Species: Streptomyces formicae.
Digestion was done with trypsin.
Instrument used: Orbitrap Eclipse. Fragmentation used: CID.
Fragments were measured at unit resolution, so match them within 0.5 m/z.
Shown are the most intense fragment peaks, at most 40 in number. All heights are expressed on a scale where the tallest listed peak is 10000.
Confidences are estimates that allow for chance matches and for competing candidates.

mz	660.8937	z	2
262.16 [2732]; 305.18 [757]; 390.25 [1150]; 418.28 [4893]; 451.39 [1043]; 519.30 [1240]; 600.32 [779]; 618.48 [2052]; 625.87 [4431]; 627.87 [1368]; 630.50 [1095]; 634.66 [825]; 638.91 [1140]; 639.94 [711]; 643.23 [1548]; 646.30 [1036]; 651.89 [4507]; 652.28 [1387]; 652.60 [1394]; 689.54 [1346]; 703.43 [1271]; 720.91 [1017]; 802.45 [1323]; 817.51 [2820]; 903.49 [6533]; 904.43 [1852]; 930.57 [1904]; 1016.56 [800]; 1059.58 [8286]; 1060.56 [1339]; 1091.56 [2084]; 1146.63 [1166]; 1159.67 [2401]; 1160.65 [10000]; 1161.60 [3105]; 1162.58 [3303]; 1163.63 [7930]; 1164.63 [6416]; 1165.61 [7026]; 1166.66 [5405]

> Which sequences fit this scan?
(tmtpro)-ITVAQLESR
Confidence in the match: 0.99

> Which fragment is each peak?
y_2 = 262.16, a_1 = 390.25, b_1 = 418.28, b_2 = 519.30, b_3-H2O = 600.32, b_3 = 618.48, precursor-H2O^2 = 651.89, b_4 = 689.54, y_6 = 703.43, y_7 = 802.45, b_5 = 817.51, y_8 = 903.49, y_8+i = 904.43, b_6 = 930.57, b_7 = 1059.58, b_7+i = 1060.56, b_8 = 1146.63

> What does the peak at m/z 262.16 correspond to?
What appears at m/z 262.16 is y_2, namely the last 2 residues (SR), charge 1+.

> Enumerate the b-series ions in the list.
b1, b2, b3, b4, b5, b6, b7 and b8.